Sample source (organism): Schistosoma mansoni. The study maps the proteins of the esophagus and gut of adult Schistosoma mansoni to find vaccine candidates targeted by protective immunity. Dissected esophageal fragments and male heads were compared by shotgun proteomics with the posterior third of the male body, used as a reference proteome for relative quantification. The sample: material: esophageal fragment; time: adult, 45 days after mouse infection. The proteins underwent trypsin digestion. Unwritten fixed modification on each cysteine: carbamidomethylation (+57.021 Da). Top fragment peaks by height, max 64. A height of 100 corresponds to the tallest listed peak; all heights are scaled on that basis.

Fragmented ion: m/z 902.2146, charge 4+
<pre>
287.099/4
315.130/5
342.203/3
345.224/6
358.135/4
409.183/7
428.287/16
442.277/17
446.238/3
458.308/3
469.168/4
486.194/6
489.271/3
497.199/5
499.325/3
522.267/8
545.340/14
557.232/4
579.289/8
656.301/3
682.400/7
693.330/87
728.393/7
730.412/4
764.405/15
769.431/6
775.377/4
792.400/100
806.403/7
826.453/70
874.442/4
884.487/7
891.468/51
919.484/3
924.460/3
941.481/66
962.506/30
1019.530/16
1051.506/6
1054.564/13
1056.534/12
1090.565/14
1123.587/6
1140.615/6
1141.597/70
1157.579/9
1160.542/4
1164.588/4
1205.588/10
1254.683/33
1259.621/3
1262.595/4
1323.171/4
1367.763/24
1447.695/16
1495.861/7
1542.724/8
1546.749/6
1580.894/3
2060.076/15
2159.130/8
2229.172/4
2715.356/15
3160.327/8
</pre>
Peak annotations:
287.099,internal DGN
315.130,internal AGAD
345.224,y3
358.135,internal ADGN
409.183,b4
446.238,b9^2+
458.308,y4
522.267,b5
545.340,y5
579.289,b6
682.400,y6
693.330,b7
764.405,a8
769.431,y7
775.377,b8-NH3
792.400,b8
826.453,y8
874.442,b9-NH3
891.468,b9
924.460,y9-NH3
941.481,y9
962.506,b10
1019.530,b11
1054.564,y10
1090.565,b12
1123.587,y11-H2O
1141.597,y11
1205.588,b13
1254.683,y12
1367.763,y13
1447.695,b16
1495.861,y14
1546.749,b17
2060.076,y19
2159.130,y20
2715.356,y27
Best candidate: HVGDLGNVVAGADGNAVYNATDKLISLN(deam)GSHSIIGR
Estimated probability: 0.99
Other possibilities: none
Elemental formula: C154H249N47O53
Error: +1.6 ppm
Share of listed intensity explained: 82%
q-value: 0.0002
Order taken from the database: H1-D4, G14-A16, Y18-D22, I34-R36